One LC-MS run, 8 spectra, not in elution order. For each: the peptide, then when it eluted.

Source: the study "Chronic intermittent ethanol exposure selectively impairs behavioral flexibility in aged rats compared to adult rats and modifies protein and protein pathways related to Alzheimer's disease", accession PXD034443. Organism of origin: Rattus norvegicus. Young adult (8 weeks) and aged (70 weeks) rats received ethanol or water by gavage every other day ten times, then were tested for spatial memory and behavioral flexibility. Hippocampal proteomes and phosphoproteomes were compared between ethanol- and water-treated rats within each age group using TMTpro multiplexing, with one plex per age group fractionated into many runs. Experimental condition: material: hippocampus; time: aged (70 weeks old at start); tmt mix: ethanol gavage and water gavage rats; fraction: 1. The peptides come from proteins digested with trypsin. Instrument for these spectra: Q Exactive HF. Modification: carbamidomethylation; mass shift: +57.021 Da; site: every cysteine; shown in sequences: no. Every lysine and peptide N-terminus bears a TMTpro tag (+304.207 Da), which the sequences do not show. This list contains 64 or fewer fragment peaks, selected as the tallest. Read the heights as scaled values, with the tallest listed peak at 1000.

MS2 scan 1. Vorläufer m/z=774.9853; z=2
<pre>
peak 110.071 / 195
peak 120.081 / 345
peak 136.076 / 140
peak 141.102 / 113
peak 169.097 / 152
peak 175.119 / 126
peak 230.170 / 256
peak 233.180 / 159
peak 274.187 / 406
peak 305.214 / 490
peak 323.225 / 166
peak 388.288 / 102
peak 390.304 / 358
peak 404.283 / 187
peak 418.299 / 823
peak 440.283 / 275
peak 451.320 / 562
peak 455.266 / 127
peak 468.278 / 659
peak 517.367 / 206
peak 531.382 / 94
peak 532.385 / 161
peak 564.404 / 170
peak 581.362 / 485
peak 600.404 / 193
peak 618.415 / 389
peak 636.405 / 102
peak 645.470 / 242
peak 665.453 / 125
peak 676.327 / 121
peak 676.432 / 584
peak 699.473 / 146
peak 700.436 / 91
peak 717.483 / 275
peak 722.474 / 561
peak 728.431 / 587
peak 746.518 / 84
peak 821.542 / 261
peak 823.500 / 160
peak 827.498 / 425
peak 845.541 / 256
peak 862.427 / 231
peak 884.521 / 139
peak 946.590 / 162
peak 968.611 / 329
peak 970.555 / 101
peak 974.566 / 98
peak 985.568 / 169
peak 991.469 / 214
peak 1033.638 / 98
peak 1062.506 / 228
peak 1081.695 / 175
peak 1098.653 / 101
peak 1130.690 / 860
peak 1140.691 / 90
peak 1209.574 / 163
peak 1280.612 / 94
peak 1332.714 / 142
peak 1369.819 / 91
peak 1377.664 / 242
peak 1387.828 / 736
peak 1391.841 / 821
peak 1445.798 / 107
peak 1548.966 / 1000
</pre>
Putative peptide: YIFVGTLK (almost certain)
Peak identities: 1548.966 [precursor] | 468.278 [b1] | 728.431 [b3] | 451.320 [y1] | 722.474 [y4] | 305.214 [cleaved tag] | 581.362 [b2] | 827.498 [b4] | 120.081 [F immonium] | 968.611 [y6] | 440.283 [a1] | 821.542 [y5] | 1081.695 [y7] | 564.404 [y2] | 985.568 [b6] | 136.076 [Y immonium] | 884.521 [b5] | 665.453 [y3] | 1098.653 [b7] | 700.436 [a3]
Recorded at 81.6 min

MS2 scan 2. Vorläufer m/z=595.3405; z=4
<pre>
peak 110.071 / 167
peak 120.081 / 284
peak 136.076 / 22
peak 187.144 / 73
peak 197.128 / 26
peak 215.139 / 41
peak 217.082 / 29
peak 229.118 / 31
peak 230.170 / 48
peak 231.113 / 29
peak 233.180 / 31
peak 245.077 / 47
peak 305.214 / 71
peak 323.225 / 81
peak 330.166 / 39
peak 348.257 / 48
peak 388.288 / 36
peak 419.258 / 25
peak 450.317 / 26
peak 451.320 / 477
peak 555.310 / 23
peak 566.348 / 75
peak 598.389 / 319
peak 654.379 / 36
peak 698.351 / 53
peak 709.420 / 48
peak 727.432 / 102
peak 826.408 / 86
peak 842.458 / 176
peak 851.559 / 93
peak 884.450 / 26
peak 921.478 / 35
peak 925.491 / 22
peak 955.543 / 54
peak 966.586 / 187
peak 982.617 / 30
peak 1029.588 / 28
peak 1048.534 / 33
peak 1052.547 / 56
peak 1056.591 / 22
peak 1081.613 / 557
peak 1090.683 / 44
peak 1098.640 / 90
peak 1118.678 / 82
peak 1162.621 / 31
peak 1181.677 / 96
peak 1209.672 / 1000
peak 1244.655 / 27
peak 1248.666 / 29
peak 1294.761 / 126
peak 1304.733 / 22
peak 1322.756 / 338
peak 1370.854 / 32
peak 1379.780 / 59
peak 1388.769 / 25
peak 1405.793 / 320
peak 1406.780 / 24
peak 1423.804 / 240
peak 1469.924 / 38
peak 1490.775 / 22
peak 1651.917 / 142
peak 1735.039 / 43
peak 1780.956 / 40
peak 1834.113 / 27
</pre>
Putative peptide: NKDDQITLDEFK (almost certain)
Peak identities: 1209.672 [b5] | 1081.613 [b4] | 451.320 [y1] | 1322.756 [b6] | 1405.793 [b7-18] | 598.389 [y2] | 120.081 [F immonium] | 1423.804 [b7] | 966.586 [b3] | 842.458 [y4] | 1651.917 [b9] | 1294.761 [a6] | 727.432 [y3] | 1181.677 [a5] | 851.559 [b2] | 187.144 [IT-28 internal] | 305.214 [cleaved tag] | 955.543 [y5] | 709.420 [y3-18] | 245.077 [DE internal] | 215.139 [IT internal] | 1780.956 [b10] | 330.166 [TLD internal] | 229.118 [LD internal] | 217.082 [DE-28 internal] | 197.128 [IT-18 internal] | 419.258 [b1] | 1406.780 [b7-17] | 1056.591 [y6]
Recorded at 63.9 min

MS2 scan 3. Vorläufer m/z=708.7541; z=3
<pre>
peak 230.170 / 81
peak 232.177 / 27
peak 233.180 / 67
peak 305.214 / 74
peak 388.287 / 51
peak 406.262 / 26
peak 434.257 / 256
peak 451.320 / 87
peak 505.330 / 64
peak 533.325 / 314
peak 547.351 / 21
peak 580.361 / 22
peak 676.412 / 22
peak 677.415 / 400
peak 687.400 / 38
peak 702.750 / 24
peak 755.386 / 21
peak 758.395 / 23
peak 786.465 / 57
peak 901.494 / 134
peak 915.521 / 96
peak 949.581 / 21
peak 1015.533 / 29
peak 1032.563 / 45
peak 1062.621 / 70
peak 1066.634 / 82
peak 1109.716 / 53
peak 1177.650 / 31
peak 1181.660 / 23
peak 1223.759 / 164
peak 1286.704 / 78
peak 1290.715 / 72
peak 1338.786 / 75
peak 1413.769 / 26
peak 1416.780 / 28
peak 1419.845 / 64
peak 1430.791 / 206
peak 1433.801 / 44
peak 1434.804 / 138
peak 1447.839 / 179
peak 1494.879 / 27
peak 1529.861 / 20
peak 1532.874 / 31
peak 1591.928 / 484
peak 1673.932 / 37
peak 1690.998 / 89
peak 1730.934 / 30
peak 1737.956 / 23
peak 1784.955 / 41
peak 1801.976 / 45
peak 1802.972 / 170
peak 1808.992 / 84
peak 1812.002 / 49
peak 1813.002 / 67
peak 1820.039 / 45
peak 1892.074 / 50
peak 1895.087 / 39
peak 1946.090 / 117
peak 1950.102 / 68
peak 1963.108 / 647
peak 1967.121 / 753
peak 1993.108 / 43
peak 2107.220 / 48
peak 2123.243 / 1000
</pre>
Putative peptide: EVPGVDNKPEK (almost certain)
Peak identities: 1591.928 [y9] | 677.415 [y3] | 533.325 [b2] | 434.257 [b1] | 1447.839 [b8] | 1223.759 [y5] | 901.494 [b6] | 915.521 [PGVDNK internal] | 1690.998 [y10] | 451.320 [y1] | 1338.786 [y6] | 305.214 [cleaved tag] | 1062.621 [precursor^2+] | 505.330 [a2] | 1419.845 [y7-18] | 786.465 [b5] | 1109.716 [y4] | 687.400 [b4] | 1673.932 [b10] | 1015.533 [b7] | 1494.879 [y8] | 406.262 [a1] | 702.750 [precursor-18^3+] | 580.361 [y2]
Recorded at 44.8 min

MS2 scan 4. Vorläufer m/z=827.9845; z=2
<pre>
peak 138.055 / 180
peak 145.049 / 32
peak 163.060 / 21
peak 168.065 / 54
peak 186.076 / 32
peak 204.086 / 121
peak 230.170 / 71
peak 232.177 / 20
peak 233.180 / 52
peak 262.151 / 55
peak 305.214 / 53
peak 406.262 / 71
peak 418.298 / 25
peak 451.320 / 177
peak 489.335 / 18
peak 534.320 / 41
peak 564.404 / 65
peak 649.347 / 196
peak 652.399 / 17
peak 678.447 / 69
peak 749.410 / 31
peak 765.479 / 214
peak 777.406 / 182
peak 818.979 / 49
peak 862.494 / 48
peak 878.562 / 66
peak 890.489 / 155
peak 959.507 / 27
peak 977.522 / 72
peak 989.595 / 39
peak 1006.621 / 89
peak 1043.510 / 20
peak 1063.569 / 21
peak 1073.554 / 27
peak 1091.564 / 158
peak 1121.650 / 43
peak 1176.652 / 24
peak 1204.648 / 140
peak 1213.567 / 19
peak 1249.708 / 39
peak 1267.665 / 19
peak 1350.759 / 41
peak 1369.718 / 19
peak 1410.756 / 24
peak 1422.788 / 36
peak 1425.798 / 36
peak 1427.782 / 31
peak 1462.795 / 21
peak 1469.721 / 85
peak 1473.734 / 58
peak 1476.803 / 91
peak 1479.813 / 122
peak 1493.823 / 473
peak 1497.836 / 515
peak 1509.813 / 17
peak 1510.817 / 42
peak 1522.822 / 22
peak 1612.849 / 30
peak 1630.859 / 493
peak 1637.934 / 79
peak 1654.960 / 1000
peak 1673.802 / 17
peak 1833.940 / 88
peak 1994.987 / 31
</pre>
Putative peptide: TQDQISNIK (almost certain)
Peak identities: 1654.960 [precursor] | 765.479 [y4] | 649.347 [b3] | 777.406 [b4] | 451.320 [y1] | 1091.564 [b7] | 890.489 [b5] | 1204.648 [b8] | 1006.621 [y6] | 977.522 [b6] | 406.262 [b1] | 678.447 [y3] | 878.562 [y5] | 564.404 [y2] | 305.214 [cleaved tag] | 818.979 [precursor-18^2+] | 862.494 [a5] | 1121.650 [y7] | 534.320 [b2] | 1249.708 [y8] | 989.595 [y6-17] | 749.410 [a4] | 959.507 [b6-18] | 1073.554 [b7-18] | 1176.652 [a8] | 1063.569 [a7]
Recorded at 46.3 min

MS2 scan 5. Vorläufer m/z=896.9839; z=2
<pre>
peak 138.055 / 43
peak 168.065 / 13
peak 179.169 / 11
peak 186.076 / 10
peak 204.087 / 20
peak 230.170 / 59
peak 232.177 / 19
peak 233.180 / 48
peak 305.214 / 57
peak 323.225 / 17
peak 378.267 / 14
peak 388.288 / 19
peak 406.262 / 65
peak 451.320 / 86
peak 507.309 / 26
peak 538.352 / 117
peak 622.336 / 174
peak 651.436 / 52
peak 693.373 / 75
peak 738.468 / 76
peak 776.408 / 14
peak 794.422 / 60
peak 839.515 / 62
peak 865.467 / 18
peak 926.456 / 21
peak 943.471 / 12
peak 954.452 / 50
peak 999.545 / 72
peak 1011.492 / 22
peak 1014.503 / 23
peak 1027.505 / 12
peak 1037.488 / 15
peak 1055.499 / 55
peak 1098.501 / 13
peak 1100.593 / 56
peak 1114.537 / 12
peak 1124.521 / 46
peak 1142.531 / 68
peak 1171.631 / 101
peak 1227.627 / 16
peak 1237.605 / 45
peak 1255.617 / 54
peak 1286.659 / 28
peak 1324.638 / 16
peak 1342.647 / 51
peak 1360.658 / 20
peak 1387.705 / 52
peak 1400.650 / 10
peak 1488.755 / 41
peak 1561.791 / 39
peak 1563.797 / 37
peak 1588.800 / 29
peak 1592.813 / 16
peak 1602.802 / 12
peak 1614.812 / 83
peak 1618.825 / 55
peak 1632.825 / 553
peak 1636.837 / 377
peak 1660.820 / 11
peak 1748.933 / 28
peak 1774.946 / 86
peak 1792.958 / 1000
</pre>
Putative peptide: TTDATCTSLSK (almost certain)
Peak identities: 1792.958 [precursor] | 622.336 [b3] | 538.352 [y2] | 1171.631 [y8] | 451.320 [y1] | 738.468 [y4] | 693.373 [b4] | 999.545 [y6] | 1142.531 [b8] | 406.262 [b1] | 839.515 [y5] | 794.422 [b5] | 305.214 [cleaved tag] | 1100.593 [y7] | 1055.499 [b7] | 1255.617 [b9] | 651.436 [y3] | 1387.705 [y10] | 1342.647 [b10] | 954.452 [b6] | 1124.521 [b8-18] | 1237.605 [b9-18] | 1286.659 [y9] | 507.309 [b2] | 926.456 [a6] | 1324.638 [b10-18] | 1227.627 [a9] | 1037.488 [b7-18] | 378.267 [a1] | 776.408 [b5-18] | 1114.537 [a8] | 1027.505 [a7]
Recorded at 41.7 min

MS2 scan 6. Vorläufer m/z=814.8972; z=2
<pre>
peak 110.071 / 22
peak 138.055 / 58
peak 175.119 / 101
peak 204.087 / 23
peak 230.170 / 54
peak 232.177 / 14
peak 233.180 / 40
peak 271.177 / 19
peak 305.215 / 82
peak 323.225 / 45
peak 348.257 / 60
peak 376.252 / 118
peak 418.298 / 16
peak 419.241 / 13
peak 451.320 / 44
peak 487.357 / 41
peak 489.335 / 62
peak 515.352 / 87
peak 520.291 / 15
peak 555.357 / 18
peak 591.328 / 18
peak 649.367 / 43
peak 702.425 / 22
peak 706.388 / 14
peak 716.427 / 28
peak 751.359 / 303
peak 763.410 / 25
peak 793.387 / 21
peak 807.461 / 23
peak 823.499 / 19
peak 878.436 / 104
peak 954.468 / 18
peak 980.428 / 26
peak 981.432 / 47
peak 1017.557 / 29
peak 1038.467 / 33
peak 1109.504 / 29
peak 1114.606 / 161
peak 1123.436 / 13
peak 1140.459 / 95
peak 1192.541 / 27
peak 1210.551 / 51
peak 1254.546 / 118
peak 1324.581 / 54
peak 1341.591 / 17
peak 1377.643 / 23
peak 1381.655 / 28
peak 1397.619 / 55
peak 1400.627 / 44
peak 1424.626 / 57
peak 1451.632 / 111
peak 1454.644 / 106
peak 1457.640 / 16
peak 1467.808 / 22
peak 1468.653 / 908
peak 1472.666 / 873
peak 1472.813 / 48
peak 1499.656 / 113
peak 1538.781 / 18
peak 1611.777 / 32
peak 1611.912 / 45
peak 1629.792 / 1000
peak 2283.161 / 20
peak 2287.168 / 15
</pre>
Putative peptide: ALCGGDCATMLR (almost certain)
Peak identities: 751.359 [y6] | 376.252 [b1] | 878.436 [b6] | 175.119 [y1] | 1140.459 [y10] | 305.215 [cleaved tag] | 489.335 [b2] | 348.257 [a1] | 1210.551 [b9] | 649.367 [b3] | 1038.467 [b7] | 1109.504 [b8] | 1192.541 [b9-18] | 980.428 [y9] | 763.410 [b5] | 271.177 [y2-17] | 591.328 [y5] | 1341.591 [b10] | 520.291 [y4] | 706.388 [b4] | 419.241 [y3] | 1123.436 [y10-17]
Recorded at 52.3 min

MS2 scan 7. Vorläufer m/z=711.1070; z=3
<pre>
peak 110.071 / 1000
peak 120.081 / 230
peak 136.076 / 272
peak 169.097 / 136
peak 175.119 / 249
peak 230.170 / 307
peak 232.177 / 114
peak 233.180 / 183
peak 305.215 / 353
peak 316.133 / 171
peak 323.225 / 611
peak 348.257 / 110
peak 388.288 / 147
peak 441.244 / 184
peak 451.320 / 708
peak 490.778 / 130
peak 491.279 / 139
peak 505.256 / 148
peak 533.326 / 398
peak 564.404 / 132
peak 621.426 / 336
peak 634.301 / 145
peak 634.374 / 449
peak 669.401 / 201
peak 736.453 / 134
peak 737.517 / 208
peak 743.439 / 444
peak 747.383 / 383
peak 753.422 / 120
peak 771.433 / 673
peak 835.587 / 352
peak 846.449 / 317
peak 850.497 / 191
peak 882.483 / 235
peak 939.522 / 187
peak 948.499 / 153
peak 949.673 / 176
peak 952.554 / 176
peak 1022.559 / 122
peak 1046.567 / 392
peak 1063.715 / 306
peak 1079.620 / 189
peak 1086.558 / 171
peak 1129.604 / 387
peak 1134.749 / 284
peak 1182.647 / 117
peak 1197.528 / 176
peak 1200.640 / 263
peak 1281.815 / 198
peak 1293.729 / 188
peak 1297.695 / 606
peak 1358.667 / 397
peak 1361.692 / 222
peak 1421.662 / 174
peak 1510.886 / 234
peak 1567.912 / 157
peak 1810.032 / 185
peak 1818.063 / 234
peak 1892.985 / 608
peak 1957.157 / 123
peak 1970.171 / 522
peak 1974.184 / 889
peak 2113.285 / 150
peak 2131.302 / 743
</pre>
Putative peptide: KVINAFNDGLK (almost certain)
Peak identities: 2131.302 [precursor] | 451.320 [y1] | 305.215 [cleaved tag] | 621.426 [y3] | 1063.715 [b4] | 1134.749 [b5] | 1510.886 [b8] | 120.081 [F immonium] | 737.517 [b1] | 1281.815 [b6] | 850.497 [y5] | 949.673 [b3] | 1567.912 [b9] | 736.453 [y4] | 564.404 [y2] | 1182.647 [y8]
Probable second peptide in the scan: LDTHPAM[Oxidation]VTVLEMGAAR [z=3] - 175.119 [y1] | 505.256 [y5] | 533.326 [b2] | 634.301 [y6] | 634.374 [b3] | 747.383 [y7] | 771.433 [b4] | 846.449 [y8] | 939.522 [b6] | 1046.567 [y10] | 1086.558 [b7] | 1361.692 [y13]
Recorded at 63.0 min

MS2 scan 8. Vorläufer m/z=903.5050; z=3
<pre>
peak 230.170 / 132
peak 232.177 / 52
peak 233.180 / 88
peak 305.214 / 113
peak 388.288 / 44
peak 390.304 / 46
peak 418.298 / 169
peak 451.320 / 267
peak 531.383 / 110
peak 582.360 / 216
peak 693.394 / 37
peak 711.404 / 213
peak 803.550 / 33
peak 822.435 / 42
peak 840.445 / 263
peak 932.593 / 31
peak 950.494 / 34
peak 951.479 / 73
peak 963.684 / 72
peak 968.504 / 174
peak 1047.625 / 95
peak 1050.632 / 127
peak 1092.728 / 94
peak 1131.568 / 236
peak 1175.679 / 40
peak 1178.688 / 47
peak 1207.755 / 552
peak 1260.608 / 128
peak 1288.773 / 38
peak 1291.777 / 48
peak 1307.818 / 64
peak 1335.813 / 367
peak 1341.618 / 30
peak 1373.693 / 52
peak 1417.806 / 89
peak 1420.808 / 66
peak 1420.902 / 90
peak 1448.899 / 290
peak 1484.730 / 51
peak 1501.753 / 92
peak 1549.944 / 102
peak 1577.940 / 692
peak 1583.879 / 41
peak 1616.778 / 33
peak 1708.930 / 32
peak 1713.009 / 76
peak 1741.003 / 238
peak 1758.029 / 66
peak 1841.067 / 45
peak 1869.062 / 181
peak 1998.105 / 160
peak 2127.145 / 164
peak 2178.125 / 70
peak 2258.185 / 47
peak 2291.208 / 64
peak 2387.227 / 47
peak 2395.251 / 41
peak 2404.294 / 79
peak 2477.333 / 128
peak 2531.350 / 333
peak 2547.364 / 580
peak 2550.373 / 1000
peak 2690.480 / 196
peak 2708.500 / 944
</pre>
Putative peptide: LIKEDQLEYQEEMK (almost certain)
Peak identities: 2708.500 [precursor] | 1577.940 [b8] | 1207.755 [b5] | 1335.813 [b6] | 1448.899 [b7] | 451.320 [y1] | 840.445 [y4] | 1741.003 [b9] | 1131.568 [y6] | 582.360 [y2] | 711.404 [y3] | 1869.062 [b10] | 968.504 [y5] | 418.298 [b1] | 2127.145 [b12] | 1998.105 [b11] | 1260.608 [y7] | 305.214 [cleaved tag] | 531.383 [b2] | 1549.944 [a8] | 1092.728 [b4] | 1501.753 [y9] | 1420.902 [a7] | 1713.009 [a9] | 951.479 [y5-17] | 963.684 [b3] | 2178.125 [y12] | 2291.208 [y13] | 1307.818 [a6] | 1373.693 [y8] | 1484.730 [y9-17] | 2258.185 [b13] | 390.304 [a1] | 1841.067 [a10] | 822.435 [y4-18] | 693.394 [y3-18] | 950.494 [y5-18] | 1616.778 [y10]
Recorded at 65.0 min